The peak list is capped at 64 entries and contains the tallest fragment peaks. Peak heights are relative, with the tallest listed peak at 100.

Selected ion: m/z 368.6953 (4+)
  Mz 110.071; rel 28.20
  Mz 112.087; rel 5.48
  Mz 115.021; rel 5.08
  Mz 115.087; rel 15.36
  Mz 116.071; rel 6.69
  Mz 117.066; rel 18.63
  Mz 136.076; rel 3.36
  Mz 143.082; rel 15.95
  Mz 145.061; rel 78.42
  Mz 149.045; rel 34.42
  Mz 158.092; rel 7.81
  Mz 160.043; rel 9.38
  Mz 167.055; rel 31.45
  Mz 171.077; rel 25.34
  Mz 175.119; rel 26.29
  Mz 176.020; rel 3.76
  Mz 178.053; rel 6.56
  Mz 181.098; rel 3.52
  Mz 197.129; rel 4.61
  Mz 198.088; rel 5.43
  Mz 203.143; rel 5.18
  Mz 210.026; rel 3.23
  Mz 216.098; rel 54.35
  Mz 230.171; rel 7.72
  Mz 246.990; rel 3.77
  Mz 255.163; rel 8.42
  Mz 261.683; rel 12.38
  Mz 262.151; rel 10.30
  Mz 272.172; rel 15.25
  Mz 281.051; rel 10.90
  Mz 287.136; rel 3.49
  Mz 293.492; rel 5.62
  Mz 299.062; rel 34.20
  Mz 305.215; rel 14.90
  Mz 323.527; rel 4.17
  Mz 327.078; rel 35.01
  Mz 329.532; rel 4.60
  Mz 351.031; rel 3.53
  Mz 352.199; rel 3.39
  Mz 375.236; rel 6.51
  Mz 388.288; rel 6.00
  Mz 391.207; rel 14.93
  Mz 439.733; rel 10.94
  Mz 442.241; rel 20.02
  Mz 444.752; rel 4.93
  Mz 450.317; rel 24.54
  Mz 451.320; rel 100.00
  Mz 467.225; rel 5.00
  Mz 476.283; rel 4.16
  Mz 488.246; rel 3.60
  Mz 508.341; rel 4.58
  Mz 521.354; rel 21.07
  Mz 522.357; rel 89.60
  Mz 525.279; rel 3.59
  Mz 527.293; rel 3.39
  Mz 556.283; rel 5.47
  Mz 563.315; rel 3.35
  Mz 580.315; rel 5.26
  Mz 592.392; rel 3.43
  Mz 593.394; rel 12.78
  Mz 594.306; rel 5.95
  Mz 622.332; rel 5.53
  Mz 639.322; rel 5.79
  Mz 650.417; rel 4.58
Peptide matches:
1. (+304.21)-SSDPHRPESR (0.90)
Mods: a TMTpro tag on the N-terminus; Theoretical neutral mass: 1470.7500 Da; Intensity explained: 14%; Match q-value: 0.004; Protein match: Zinc finger protein 318 (Znf318, Q99PP2); Position in protein: 693-702; Neutral mass: 1470.752 Da; Residues the ladder does not order: S1-D3, H5-R6, P7-E8
Interpreted peaks:
ion	m/z
y1	175.119
y2	262.151
y4	488.246
y6²⁺	391.207
y7²⁺	439.733
y7³⁺	293.492
b3	594.306
y1-NH3	158.092
imm(H)	110.071
imm(R-NH3)	112.087
intact tag	305.215

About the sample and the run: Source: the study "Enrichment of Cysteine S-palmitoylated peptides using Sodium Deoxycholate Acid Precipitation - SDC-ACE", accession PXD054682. Species listed for the study: Acyrthosiphon pisum and Mus musculus. Protein digestion was performed with trypsin. Fragmentation by HCD.